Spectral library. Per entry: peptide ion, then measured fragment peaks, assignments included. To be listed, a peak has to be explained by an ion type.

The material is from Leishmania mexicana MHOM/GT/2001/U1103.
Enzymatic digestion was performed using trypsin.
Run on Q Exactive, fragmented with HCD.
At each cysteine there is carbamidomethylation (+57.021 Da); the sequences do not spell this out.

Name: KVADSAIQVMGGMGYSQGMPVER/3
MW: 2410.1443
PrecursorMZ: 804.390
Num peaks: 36
200.139 4 int QV-CO
216.097 9 int SQ
228.135 6 int QV
242.150 5 int IQ
246.092 6 int MGG
256.092 5 int ADS-H2O
273.118 5 int SQG
274.102 4 int ADS
304.162 11 y2
326.172 5 int PVE
343.199 9 b7²⁺
345.142 5 int ADSA
407.227 4 b8²⁺
414.235 6 b4
456.759 4 b9²⁺
483.255 18 b5-H2O
500.283 100 y4
554.290 4 b6-H2O
572.304 29 b6
631.323 10 y5
685.386 29 b7
688.344 73 y6
798.385 5 b16²⁺
799.388 11 y7-NH3
813.445 34 b8
816.399 24 y7
903.437 68 y8
912.513 20 b9
1043.551 4 b10
1066.494 21 y9
1123.519 50 y10
1157.604 12 b12
1254.551 4 y11
1311.590 11 y12
1368.609 28 y13
1499.634 6 y14
Assignment confidence: very high, 99%

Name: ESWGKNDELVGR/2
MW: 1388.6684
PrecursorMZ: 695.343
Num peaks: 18
186.124 22 int GK
189.087 5 a2
199.071 4 b2-H2O
230.076 3 int ND
232.140 22 y2
331.209 5 y3
359.118 7 int NDE
385.155 4 b3-H2O
444.293 21 y4
465.751 13 y8²⁺
573.337 42 y5
587.303 4 y10²⁺
688.366 30 y6
785.372 24 y7-NH3
802.405 91 y7
930.502 28 y8
987.523 100 y9
1173.598 6 y10
Assignment confidence: very high, 99%

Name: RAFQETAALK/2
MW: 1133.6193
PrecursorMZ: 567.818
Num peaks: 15
260.197 22 y2
331.234 8 y3
503.273 9 b4
604.318 10 a5
615.282 5 b5-NH3
632.313 48 b5
705.366 7 a6
715.354 25 b6-H2O
733.362 29 b6
787.374 7 b7-NH3
804.400 67 b7
847.441 100 a8
875.436 91 b8
960.529 66 a9
988.521 24 b9
Assignment confidence: very high, 99%

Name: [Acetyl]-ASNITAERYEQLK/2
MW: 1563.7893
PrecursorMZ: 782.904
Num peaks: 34
183.077 7 b2-H2O
184.072 12 int SN-H2O
197.129 4 int IT-H2O
201.087 15 b2
202.082 44 int SN
215.139 4 int IT
242.186 4 y2-H2O
260.197 18 y2
297.119 48 b3-H2O
315.130 42 b3
315.164 4 int SNI
371.231 10 y3-NH3
388.255 3 y3
400.221 8 a4
428.213 10 b4
511.255 4 b5-H2O
529.261 8 b5
569.298 8 y9²⁺
836.467 13 y6
885.444 8 b8
947.492 3 y7-H2O
965.510 15 y7
1019.516 8 y8-NH3
1036.543 33 y8
1119.581 9 y9-H2O
1120.572 17 y9-NH3
1137.588 100 y9
1149.547 18 a10
1160.523 7 b10-NH3
1177.543 30 b10
1277.606 17 a11
1288.593 8 b11-NH3
1305.603 25 b11
1364.730 8 y11
Assignment confidence: very high, 99%

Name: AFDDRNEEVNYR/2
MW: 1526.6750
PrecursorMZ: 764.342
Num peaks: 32
191.118 63 a2
219.114 17 b2
244.092 9 int NE
263.102 9 int FD
321.155 25 y2-NH3
338.181 32 y2
435.197 21 y3-NH3
452.225 21 y3
531.751 11 y8-NH3²⁺
532.251 11 y8-NH3²⁺ M+1
540.265 56 y8²⁺
551.294 43 y4
589.265 14 y9-NH3²⁺
597.778 93 y9²⁺
598.279 100 y9²⁺ M+1
605.266 15 b5
680.338 32 y5
755.838 13 prec-NH3²⁺
809.383 18 y6
820.363 15 a7
848.346 20 b7
906.389 18 y7-NH3
923.420 45 y7
949.403 14 a8
977.396 52 b8
1048.463 11 a9
1062.500 9 y8-NH3
1076.465 17 b9
1190.503 23 b10
1191.514 30 b10 M+1
1292.542 17 y10-NH3
1293.545 25 y10-NH3 M+1
Assignment confidence: very high, 99%